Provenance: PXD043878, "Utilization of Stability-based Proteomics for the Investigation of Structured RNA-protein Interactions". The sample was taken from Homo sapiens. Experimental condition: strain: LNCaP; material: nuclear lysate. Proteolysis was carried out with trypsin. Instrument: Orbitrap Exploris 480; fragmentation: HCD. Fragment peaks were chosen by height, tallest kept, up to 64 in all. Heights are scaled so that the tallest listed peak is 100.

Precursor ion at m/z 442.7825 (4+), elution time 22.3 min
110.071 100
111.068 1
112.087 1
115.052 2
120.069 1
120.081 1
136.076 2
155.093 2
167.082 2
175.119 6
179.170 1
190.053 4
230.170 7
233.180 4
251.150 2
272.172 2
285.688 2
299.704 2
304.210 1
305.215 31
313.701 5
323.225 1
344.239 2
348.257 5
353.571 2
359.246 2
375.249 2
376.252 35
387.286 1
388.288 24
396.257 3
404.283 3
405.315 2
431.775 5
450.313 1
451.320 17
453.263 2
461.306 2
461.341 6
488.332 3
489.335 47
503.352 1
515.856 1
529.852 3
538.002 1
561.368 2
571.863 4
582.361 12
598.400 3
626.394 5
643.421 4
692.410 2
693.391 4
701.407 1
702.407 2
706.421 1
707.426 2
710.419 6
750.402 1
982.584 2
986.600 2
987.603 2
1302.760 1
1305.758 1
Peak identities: y1 +K[+304.2071] = 451.320, y2 +M = 582.361, y3 +Q = 710.419, y4^2 +K[+304.2071] = 571.863, b1 +[+304.2071]-A = 376.252, b2 +L = 489.335, b3 +H = 626.394, b3^2 = 313.701, b4^2 +K[+304.2071] = 529.852, b4^3 = 353.571, b5^3 +Q = 396.257, y3-18 = 692.410, y3-17 = 693.391, a1 = 348.257, a2 = 461.341, a3 = 598.400, int LH = 251.150, int K[+304.2071]Q = 561.368, imm H = 110.071, intact tag = 305.215
Proposed sequence: [+304.2071]-ALHK[+304.2071]QMK[+304.2071] - 99%
Molecular formula: C61[13C]21H141N15[15N]6O18S | Theoretical neutral mass: 1767.1011 Da | Intensity explained: 72% | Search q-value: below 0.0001 | Source protein: Cullin-associated NEDD8-dissociated protein 1 (CAND1, Q86VP6) | Protein's organism: Homo sapiens | Neutral mass: 1767.101 Da | Residues the ladder does not order: none